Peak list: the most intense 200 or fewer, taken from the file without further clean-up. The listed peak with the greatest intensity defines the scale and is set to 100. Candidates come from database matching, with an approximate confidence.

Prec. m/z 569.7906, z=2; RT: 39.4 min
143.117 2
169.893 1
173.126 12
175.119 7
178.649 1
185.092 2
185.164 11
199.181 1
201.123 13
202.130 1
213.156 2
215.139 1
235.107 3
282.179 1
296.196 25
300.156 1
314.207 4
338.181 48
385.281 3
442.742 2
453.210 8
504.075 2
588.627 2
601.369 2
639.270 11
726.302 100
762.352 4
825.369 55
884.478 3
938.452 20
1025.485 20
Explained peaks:
  726.302 y6
  825.369 y7
  338.181 y2
  296.196 b3-18
  938.452 y8
  1025.485 y9
  201.123 b2
  173.126 a2
  639.270 y5
  453.210 y3
  175.119 y1
  314.207 b3
Best match: LSLVSADDYR
Estimated confidence: 0.99
Competing matches: nothing close
Molecular formula: C49H79N13O18; Intensity explained: 87%; Backbone bonds with an ion: 8 of 9; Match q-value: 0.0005; Observed mass: 1137.567 Da; Peptide ends: one end was not made by the enzyme

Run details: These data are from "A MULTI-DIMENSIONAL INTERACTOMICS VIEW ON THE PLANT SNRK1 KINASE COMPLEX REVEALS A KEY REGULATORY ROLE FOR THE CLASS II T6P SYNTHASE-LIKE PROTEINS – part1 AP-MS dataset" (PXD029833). The sample was taken from Arabidopsis thaliana. The peptides come from proteins digested with trypsin.